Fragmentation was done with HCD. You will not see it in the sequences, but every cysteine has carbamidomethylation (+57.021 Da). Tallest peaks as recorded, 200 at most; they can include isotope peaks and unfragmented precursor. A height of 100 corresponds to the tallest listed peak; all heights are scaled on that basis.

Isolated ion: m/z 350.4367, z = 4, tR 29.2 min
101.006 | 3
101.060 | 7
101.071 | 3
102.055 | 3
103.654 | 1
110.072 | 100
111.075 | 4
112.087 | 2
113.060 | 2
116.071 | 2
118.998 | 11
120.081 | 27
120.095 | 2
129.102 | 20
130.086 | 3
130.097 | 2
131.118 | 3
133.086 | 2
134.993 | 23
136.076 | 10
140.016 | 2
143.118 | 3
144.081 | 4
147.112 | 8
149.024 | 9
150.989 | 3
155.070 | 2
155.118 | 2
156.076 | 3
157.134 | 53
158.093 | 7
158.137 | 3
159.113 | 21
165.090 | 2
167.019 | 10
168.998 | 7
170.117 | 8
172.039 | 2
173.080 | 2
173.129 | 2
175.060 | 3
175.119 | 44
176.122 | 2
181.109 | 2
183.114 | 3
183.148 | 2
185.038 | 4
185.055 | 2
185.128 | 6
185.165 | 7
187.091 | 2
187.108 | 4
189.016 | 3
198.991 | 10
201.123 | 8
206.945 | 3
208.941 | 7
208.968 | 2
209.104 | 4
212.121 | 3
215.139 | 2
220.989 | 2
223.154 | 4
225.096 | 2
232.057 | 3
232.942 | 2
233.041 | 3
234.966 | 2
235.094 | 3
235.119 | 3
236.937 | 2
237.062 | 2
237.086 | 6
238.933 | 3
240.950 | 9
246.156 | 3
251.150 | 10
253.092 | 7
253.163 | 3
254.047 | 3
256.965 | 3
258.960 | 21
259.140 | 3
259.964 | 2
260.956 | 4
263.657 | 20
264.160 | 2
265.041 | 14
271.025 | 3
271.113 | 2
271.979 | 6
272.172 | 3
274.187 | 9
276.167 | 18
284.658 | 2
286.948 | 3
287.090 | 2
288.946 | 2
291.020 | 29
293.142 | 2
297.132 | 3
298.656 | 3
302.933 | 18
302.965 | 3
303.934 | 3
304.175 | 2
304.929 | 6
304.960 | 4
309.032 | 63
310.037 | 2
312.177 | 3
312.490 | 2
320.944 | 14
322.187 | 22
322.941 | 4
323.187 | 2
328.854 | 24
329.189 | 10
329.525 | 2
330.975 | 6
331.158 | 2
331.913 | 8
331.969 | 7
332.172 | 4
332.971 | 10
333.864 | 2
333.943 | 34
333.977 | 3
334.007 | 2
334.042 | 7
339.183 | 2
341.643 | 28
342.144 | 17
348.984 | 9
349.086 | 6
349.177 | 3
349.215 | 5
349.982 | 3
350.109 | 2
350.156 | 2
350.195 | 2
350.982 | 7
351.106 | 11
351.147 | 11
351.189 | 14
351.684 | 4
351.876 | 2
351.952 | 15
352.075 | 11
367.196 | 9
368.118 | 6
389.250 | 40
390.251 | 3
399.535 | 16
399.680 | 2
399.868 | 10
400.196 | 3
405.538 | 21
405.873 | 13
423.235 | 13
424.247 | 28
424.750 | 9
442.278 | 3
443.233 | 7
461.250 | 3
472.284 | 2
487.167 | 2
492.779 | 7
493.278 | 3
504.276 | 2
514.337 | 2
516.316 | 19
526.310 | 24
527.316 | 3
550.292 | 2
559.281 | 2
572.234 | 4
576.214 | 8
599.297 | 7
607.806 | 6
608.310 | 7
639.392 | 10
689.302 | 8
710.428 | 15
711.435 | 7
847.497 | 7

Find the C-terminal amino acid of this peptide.
R, arginine.

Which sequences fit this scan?
* ALDDHHALHLTR, 99%

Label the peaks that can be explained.
  110.07 imm. H
  157.13 a2
  175.12 y1
  389.25 y3
  424.25 y7++
  526.31 y4
  328.85 y8+++
  322.19 internal HAL
  405.54 y10+++
  263.66 y4++
  276.17 y2
  710.43 y6
  405.87 y10+++ isotope
  639.39 y5
  329.19 y8+++ isotope
  424.75 y7++ isotope
  367.20 y9+++
  689.30 b6
  158.09 y1-NH3
  847.50 y7
  492.78 y8++
  711.44 y6 isotope
  608.31 y10++ isotope
  599.30 y10-NH3++
  443.23 y11+++
  185.13 b2
  368.12 internal DDH
  607.81 y10++
  111.08 imm. H isotope
  493.28 y8++ isotope
  158.14 a2 isotope
  259.14 y2-NH3
  390.25 y3 isotope
  527.32 y4 isotope
  264.16 y4++ isotope
  112.09 imm. R-NH3
  176.12 y1 isotope
  550.29 y9++
  329.53 y8+++ 2nd isotope
  323.19 internal HAL isotope

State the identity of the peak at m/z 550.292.
The ion y9++ gives the peak at m/z 550.292; it corresponds to the last 9 residues (DHHALHLTR), charge 2+.

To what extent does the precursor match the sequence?
We calculate m/z 350.4364, so the error is +0.9 ppm.

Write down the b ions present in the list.
b2 and b6.